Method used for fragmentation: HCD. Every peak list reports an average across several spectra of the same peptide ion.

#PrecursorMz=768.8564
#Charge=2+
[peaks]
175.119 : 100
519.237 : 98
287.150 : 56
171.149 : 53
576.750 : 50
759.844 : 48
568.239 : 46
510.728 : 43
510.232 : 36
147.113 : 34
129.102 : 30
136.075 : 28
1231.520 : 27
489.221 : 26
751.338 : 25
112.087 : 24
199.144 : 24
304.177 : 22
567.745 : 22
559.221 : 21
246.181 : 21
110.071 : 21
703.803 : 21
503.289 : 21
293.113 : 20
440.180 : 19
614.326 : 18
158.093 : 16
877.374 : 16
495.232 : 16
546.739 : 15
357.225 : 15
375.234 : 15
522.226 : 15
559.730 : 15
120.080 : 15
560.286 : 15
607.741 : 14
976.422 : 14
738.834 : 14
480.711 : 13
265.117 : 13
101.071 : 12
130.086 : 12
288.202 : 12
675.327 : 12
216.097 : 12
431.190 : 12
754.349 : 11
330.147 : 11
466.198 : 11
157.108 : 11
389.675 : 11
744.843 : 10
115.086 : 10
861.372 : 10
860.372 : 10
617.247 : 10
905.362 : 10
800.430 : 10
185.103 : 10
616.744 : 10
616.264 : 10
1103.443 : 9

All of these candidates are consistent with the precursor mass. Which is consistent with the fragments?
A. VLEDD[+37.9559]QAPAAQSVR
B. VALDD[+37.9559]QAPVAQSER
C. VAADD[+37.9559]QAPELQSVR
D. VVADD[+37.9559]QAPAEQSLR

Select D (VVADD[+37.9559]QAPAEQSLR).

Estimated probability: 0.99
Peak labels:
y1: 175.119
y2: 288.202
y3: 375.234
y4: 503.289
y7: 800.430
y10^2: 576.750
b2: 199.144
b9: 905.362
y1-18: 157.108
y1-17: 158.093
y3-18: 357.225
y5-18: 614.326
y10-18^2: 567.745
y10-17^2: 568.239
b12-18: 1231.520
a2: 171.149
a9: 877.374
precursor-18^2: 759.844
Imm-Q: 101.071
Imm-R-17: 112.087